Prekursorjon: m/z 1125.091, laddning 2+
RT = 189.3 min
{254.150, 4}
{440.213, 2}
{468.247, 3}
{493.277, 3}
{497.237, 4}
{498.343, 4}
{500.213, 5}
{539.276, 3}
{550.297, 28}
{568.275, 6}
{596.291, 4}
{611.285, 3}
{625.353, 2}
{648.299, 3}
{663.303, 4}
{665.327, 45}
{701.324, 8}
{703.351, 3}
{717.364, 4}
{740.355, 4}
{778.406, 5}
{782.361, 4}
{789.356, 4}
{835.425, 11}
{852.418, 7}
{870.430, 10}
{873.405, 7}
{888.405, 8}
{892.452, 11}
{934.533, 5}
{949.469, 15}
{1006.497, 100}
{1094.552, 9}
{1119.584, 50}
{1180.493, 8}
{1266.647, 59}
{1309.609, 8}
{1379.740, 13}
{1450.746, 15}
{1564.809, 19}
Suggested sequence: VATVDAGANALFIGGGGLN(deam)GQFAK
Assignment confidence: high
Chemical formula: C100H157N27O32 | Calculated mass: 2248.1488 Da | Bond coverage: 13 of 23 | Residues the ladder does not order: V1-A8, Q21-K24
Annotated peaks: y4+ at 493.28, y5+ at 550.30, y6+ at 665.33, y7+ at 778.41, y8+ at 835.43, y9+ at 892.45, y10+ at 949.47, y11+ at 1006.50, y12+ at 1119.58, y13+ at 1266.65, y14+ at 1379.74, y15+ at 1450.75, y16+ at 1564.81, b10+ at 870.43, y6-NH3+ at 648.30, y15-NH3++ at 717.36, b3-H2O+ at 254.15, b5-H2O+ at 468.25, b6-H2O+ at 539.28, b9-NH3+ at 782.36, b10-H2O+ at 852.42

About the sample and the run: Organisms in this study: Homo sapiens and Toxoplasma gondii RH. Sample conditions: strain: RH AP2XII-1 mAID / AP2XI-2 mAID; material: infected human foreskin fibroblast cells; genotype: AP2XII-1 and AP2XI-2 conditional double knockdown (auxin-inducible degron); treatment: indole-3-acetic acid (AP2 depletion); time: 48 h; medium: DMEM with 10% fetal bovine serum. Digestion protease: trypsin. The measurements were made on Q Exactive HF.